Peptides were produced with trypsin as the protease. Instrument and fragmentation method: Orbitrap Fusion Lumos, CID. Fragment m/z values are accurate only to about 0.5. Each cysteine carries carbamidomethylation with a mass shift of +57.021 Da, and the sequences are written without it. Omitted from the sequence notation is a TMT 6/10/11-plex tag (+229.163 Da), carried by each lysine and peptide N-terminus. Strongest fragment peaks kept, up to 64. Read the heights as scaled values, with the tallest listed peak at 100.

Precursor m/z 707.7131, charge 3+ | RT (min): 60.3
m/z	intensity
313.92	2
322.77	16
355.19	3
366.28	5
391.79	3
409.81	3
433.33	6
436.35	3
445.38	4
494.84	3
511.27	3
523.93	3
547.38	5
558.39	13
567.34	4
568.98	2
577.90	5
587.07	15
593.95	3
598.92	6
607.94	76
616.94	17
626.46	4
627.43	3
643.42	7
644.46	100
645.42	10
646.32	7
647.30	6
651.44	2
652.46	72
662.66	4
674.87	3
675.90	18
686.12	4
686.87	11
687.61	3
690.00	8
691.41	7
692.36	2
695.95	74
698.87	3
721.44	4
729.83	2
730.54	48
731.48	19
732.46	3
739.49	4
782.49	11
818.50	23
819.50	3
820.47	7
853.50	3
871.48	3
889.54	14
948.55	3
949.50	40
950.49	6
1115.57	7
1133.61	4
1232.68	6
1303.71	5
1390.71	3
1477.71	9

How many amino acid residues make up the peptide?
Number of residues: 16.

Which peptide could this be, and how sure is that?
VQAYEEPSVASSPNGK
Confidence in the match: 0.99

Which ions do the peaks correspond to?
y2: 433.33
y3: 547.38
y4: 644.46
y4²⁺: 322.77
y5: 731.48
y5²⁺: 366.28
y6: 818.50
y6²⁺: 409.81
y7: 889.54
y7²⁺: 445.38
y8²⁺: 494.84
y10²⁺: 587.07
y11²⁺: 651.44
b4: 691.41
b5: 820.47
b6: 949.50
b8: 1133.61
b8²⁺: 567.34
b9: 1232.68
b9²⁺: 616.94
b10: 1303.71
b10²⁺: 652.46
b11: 1390.71
b11²⁺: 695.95
b12: 1477.71
b12²⁺: 739.49
y4-H2O: 626.46
y7-H2O: 871.48
b8-H2O: 1115.57
b8-H2O²⁺: 558.39
b9-H2O²⁺: 607.94
b11-H2O²⁺: 686.87
b12-H2O²⁺: 730.54
y4 iso1: 645.42
b4 iso1: 692.36
y5 iso1: 732.46
y6 iso1: 819.50
b6 iso1: 950.49

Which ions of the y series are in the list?
y2, y3, y4, y5, y6, y7, y8, y10 and y11.